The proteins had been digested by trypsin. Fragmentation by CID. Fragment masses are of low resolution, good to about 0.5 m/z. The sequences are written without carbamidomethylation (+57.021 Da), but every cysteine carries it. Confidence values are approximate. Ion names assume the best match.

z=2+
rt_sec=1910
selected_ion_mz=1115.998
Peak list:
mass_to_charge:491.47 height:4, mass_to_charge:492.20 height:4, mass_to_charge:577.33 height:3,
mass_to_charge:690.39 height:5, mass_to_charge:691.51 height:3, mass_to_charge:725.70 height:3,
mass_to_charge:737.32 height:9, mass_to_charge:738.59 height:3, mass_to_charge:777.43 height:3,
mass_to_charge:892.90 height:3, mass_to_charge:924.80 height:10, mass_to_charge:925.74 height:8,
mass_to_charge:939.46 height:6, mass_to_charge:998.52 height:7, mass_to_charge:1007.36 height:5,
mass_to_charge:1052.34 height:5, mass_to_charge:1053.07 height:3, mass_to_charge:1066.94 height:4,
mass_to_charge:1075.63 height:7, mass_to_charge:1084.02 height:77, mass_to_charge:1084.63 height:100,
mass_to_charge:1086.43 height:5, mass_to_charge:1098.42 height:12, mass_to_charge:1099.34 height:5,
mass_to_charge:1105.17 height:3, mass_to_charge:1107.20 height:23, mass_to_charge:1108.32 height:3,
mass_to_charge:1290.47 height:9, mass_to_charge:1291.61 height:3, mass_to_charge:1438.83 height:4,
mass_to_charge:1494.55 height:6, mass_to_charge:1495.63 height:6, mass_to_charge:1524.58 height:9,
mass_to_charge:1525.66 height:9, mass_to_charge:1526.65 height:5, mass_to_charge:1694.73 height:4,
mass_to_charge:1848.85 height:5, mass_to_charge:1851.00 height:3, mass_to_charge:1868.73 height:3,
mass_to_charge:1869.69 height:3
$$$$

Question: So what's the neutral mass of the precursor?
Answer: Applying (m/z − 1.00728) × 2 yields 2229.981 Da.

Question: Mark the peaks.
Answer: 737.32 y6; 939.46 y8; 1086.43 y9; 1290.47 y11; 1524.58 y13; 1694.73 y15; 1848.85 y17; 924.80 y17++; 998.52 b11; 1494.55 b15; 1868.73 b18; 577.33 b7-NH3; 690.39 b8-NH3; 777.43 b9-NH3; 1107.20 p-H2O++; 691.51 b8-NH3 isotope; 1291.61 y11 isotope; 1495.63 b15 isotope; 1525.66 y13 isotope; 1869.69 b18 isotope

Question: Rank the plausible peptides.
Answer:
- GPNNPGGISFGFM[+15.9949]SDM[+15.9949]VQTSR (very high)

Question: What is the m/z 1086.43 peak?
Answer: The m/z 1086.43 peak is y9, meaning the last 9 residues (MSDMVQTSR), charge 1+.

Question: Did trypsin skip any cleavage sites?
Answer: None present.

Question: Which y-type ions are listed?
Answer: y6, y8, y9, y11, y13, y15 and y17.

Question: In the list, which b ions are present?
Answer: b11, b15 and b18.